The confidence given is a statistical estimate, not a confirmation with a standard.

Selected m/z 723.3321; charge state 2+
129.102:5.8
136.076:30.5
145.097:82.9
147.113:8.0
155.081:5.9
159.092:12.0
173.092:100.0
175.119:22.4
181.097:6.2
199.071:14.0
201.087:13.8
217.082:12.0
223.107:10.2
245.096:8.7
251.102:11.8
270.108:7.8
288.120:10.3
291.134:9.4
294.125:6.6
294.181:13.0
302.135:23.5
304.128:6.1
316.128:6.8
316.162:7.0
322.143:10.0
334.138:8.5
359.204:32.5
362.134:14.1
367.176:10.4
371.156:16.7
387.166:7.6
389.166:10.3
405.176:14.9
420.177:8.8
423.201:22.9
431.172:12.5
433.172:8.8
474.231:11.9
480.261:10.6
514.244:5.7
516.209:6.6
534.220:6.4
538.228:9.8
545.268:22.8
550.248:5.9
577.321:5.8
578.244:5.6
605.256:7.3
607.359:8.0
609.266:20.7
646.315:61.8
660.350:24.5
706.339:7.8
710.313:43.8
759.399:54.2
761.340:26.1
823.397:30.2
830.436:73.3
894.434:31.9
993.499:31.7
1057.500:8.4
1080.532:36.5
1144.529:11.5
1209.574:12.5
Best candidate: TAESYALTADTM[+15.9949]R - 99%
Modifications: oxidation on M12
Monoisotopic mass: 1444.6504 Da
Cleavages seen: 10 of 12
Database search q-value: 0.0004
Observed mass: 1444.650 Da
Order not shown by the fragments: T1-A2, T11-M12
Labelled peaks:
136.076 immonium Y
145.097 a2
155.081 b2-H2O
173.092 b2
175.119 y1
199.071 int. ES-H2O
201.087 int. AE
217.082 int. ES
223.107 int. SY-CO
251.102 int. SY
270.108 int. AES-H2O
288.120 int. AES
302.135 b3
359.204 y3-CH4SO
371.156 b4-H2O
389.166 b4
423.201 y3
474.231 y4-CH4SO
534.220 b5-H2O
538.228 y4
545.268 y5-CH4SO
605.256 b6-H2O
609.266 y5
646.315 y6-CH4SO
710.313 y6
759.399 y7-CH4SO
823.397 y7
830.436 y8-CH4SO
894.434 y8
993.499 y9-CH4SO
1057.500 y9
1080.532 y10-CH4SO
1144.529 y10
1209.574 y11-CH4SO

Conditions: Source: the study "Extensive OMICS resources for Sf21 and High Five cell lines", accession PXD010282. The study covers Spodoptera frugiperda and Trichoplusia ni. Recorded for this sample: strain: Sf21; material: cells; extract: tryptic peptides, high pH reversed-phase prefractionated; method: MaxQuant Andromeda peak list, HCD FTMS. The digest was prepared with trypsin. Peaks come from MaxQuant's processed lists, in which most multiply charged fragments are given as 1+.